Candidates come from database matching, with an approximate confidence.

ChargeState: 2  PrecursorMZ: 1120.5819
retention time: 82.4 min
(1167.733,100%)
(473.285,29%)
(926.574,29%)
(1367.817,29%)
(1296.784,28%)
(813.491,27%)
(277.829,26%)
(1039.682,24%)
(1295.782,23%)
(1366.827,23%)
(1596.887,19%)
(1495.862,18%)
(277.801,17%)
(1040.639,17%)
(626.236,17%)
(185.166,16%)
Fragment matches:
| m/z | ion |
|---|---|
| 473.285 | y4 |
| 813.491 | y7 +NLI |
| 926.574 | y8 +I |
| 1039.682 | y9 +L |
| 1167.733 | y11 +GA |
| 1295.782 | y12 +Q |
| 1366.827 | y13 +A |
| 1495.862 | y14 +E |
| 1596.887 | y15 +T |
| 626.236 | b6-H2O |
| 1296.784 | y12 isotope |
Candidate: VGEDDQTEAQGALINLIQGLR [90%]
Mods: none
Precursor error: +2.1 ppm
Intensity explained: 76%
Cleavages seen: 9 of 20
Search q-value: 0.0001
Source protein: Sec sixty-one protein homolog (SSH1, P38353)
Location: 205-225
Taxon: Saccharomyces cerevisiae
Precursor neutral mass: 2239.149 Da
Order not fixed by the main ion series: V1-Q6, G11-A12, N15-I17, Q18-R21

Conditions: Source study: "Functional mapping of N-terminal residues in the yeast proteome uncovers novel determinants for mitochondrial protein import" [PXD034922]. Organism: Saccharomyces cerevisiae. Experimental condition: strain: BY4741; material: cells; genotype: NAT3-protein A tagged; treatment: bait Nat3p (NatB); extract: IgG affinity purification of translating ribosomes (sel-TRAP). enzyme=trypsin. MS/MS on Q Exactive, fragmentation by HCD.